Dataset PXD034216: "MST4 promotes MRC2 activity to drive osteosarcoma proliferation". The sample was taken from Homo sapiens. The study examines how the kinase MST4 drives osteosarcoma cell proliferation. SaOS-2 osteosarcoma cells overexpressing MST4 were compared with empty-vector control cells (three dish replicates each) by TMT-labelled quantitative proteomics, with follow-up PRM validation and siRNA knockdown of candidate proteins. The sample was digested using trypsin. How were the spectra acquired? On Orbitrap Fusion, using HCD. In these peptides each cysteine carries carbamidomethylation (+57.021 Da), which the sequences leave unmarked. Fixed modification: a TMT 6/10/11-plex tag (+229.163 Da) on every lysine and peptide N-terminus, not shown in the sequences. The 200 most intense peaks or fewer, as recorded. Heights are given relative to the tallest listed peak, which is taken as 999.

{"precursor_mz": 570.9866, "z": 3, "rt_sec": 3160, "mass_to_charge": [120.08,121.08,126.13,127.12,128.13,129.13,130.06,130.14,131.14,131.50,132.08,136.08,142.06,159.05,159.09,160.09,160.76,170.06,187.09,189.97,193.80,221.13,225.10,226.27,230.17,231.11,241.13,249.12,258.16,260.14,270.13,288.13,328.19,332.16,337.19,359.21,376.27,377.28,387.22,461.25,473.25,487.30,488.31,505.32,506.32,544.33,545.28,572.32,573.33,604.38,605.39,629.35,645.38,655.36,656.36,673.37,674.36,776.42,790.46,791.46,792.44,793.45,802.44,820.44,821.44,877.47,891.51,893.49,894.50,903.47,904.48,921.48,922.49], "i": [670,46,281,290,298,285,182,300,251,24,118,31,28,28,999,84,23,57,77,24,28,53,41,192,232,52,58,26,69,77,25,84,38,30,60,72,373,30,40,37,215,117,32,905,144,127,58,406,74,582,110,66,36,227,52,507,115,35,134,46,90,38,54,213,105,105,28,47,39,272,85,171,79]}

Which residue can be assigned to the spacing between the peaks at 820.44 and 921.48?
The observed gap, 101.04, agrees with the residue mass of threonine (T), 101.05.

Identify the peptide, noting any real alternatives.
EGGVTFTWVEK
Confidence: secure, 99%

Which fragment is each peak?
120.08 imm F
121.08 imm F 13C
126.13 tag reporter
127.12 tag reporter
128.13 tag reporter
129.13 tag reporter
130.14 tag reporter
131.14 tag reporter
159.09 imm W
160.09 imm W 13C
221.13 TF-28 internal
230.17 cleaved tag
231.11 TF-18 internal
249.12 TF internal
260.14 TW-28 internal
288.13 TW internal
359.21 b1
376.27 y1
377.28 y1 13C
387.22 y4-17^2+
473.25 b3
487.30 y2-18
488.31 y2-18 13C
505.32 y2
506.32 y2 13C
604.38 y3
605.39 y3 13C
645.38 a5
655.36 b5-18
673.37 b5
790.46 y4
792.44 a6
793.45 a6 13C
802.44 b6-18
820.44 b6
821.44 b6 13C
891.51 y5
893.49 a7
894.50 a7 13C
903.47 b7-18
904.48 b7-18 13C
921.48 b7
922.49 b7 13C